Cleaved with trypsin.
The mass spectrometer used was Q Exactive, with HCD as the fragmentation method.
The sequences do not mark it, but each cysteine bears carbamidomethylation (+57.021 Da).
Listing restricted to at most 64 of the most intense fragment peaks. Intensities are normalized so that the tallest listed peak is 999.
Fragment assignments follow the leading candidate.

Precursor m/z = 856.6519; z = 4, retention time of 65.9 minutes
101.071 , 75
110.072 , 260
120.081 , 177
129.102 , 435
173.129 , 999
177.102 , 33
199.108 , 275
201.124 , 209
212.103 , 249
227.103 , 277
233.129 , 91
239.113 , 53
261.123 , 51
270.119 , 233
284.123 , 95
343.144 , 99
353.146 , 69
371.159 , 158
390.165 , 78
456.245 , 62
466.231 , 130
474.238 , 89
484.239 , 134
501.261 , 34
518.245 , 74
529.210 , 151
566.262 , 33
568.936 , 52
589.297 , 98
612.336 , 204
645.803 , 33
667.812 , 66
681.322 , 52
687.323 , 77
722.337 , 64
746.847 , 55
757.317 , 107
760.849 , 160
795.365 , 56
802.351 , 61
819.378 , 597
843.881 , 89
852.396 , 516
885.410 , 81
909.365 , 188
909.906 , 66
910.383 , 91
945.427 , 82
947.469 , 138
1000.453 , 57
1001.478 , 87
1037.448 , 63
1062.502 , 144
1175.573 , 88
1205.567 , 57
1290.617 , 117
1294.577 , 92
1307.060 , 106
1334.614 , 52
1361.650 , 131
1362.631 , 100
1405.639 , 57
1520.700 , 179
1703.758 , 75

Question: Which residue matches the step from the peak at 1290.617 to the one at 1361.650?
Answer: The spacing of 71.033 matches alanine (A), whose residue mass is 71.037.

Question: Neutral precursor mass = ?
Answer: The value is 3422.578 Da, the product of (m/z − 1.00728) and 4.

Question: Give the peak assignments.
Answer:
110.072 immonium H
120.081 immonium F
173.129 a2
199.108 PE-CO internal
201.124 b2
212.103 PN internal
227.103 PE internal
233.129 PY-CO internal
239.113 TH internal
261.123 PY internal
270.119 y2
284.123 PEG internal
343.144 PNM internal
390.165 PYE internal
456.245 a5
466.231 b5-H2O
474.238 y8 2+
484.239 b5
518.245 y4
529.210 PNMAD internal
612.336 PEGSIK internal
645.803 y11 2+
681.322 y12 2+
687.323 PGFFTH internal
722.337 y6
746.847 y13 2+
795.365 y14-NH3 2+
802.351 y7-NH3
819.378 y7
843.881 y15-NH3 2+
852.396 y15 2+
909.906 y16 2+
945.427 y17 2+
947.469 y8
1062.502 y9
1175.573 y10
1290.617 y11
1294.577 b24-NH3 2+
1361.650 y12
1703.758 y15

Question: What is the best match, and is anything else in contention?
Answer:
#1 TVPEGSIKPYEGFEADPNMADLDKPGFFTHN - near certain, 99%

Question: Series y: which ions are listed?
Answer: y2, y4, y6, y7, y8, y9, y10, y11, y12, y13, y15, y16 and y17.

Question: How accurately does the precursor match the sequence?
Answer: The calculated m/z is 856.6514, so the error is +0.6 ppm.

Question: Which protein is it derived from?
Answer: Dissimilatory adenylylsulfate reductase beta subunit (TDSAC_1571, A0A2R4W267), residues 106 to 136.